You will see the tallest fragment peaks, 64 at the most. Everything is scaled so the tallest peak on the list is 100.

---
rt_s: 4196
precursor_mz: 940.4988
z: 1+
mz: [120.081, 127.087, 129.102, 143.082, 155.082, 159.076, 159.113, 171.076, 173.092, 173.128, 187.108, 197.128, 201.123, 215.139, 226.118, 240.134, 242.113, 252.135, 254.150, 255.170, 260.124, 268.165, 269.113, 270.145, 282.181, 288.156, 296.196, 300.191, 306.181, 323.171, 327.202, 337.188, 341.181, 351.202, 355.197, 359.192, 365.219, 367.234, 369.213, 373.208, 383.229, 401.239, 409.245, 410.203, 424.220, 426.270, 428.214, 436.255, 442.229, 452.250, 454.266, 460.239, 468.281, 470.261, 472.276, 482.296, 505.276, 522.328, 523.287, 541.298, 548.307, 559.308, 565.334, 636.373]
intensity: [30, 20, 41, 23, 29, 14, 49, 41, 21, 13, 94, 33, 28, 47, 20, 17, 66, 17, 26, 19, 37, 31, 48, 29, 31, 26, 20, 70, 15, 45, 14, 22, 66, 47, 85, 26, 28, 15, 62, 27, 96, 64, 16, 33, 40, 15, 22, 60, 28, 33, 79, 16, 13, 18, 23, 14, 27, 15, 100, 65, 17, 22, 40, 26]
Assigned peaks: {"269.113": "y2 +SY", "187.108": "b2 +SV", "300.191": "b3 +L", "401.239": "b4 +T", "472.276": "b5 +A", "559.308": "b6 +S", "383.229": "b4-H2O", "454.266": "b5-H2O", "541.298": "b6-H2O", "159.113": "a2", "242.113": "int TAS-H2O", "260.124": "int TAS", "270.145": "int SLS-H2O", "288.156": "int SLS", "359.192": "int ASLS", "373.208": "int LTAS"}
What it could be:
1. SVLTASLSY (prob. 99%)
PTMs: none | Formula: C42H69N9O15 | Theoretical neutral mass: 939.4913 Da | Mass error: +0.2 ppm | Backbone bonds with an ion: 6 of 8 | Protein's organism: Homo sapiens | Precursor neutral mass: 939.492 Da | Order not shown by the fragments: S1-V2, S8-Y9

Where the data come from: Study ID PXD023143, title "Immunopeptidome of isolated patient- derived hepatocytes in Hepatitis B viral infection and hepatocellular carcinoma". This one is from Homo sapiens. The sample: extract: HLA-I bound peptides (immunoprecipitation). Which protease was used? None; the peptides were measured undigested. Note that the data were acquired on Orbitrap Fusion Lumos with HCD fragmentation.